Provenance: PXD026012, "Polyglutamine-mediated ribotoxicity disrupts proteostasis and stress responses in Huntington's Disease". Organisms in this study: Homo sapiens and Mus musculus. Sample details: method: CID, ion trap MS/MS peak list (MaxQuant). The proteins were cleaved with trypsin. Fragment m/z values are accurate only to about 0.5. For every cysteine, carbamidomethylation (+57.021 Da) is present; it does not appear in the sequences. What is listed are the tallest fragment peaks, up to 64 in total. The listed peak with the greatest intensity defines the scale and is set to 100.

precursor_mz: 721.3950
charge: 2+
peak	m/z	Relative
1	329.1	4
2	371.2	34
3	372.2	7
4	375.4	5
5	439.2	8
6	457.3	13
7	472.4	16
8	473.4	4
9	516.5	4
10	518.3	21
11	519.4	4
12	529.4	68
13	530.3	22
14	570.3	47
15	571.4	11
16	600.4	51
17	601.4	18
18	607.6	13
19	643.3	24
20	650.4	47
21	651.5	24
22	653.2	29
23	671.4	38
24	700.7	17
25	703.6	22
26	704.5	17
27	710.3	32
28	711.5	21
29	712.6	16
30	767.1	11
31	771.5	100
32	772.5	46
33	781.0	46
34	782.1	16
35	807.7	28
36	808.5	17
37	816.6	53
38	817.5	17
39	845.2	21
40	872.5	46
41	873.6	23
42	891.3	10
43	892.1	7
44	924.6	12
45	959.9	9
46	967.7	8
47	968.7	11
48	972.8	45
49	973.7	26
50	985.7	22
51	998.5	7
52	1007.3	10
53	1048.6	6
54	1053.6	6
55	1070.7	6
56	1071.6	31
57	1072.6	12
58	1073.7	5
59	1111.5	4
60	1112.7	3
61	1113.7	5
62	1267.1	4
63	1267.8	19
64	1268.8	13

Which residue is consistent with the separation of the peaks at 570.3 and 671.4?
Gap of 101.1 observed, consistent with residue mass 101.0 for threonine (T).

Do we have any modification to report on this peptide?
Yes (carbamylation on the N-terminus and oxidation on M10).

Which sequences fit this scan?
  (+43.01)-LATQLTGPVM(+15.99)PVR: 0.90

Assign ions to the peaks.
371.2 [y(3)], 518.3 [y(4)], 771.5 [y(7)], 872.5 [y(8)], 985.7 [y(9)], 1113.7 [y(10)], 329.1 [b(3)], 457.3 [b(4)], 570.3 [b(5)], 671.4 [b(6)], 924.6 [b(9)], 1071.6 [b(10)], 1267.8 [b(12)], 967.7 [y(9)-H2O], 968.7 [y(9)-NH3], 439.2 [b(4)-H2O], 1053.6 [b(10)-H2O], 372.2 [y(3) isotope], 519.4 [y(4) isotope], 571.4 [b(5) isotope], 772.5 [y(7) isotope], 873.6 [y(8) isotope], 1072.6 [b(10) isotope], 1268.8 [b(12) isotope]

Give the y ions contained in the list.
y3, y4, y7, y8, y9 and y10.

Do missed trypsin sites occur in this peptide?
No missed cleavages.

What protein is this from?
Large ribosomal subunit protein eL13 (RPL13, P26373, Homo sapiens), residues 146 to 158.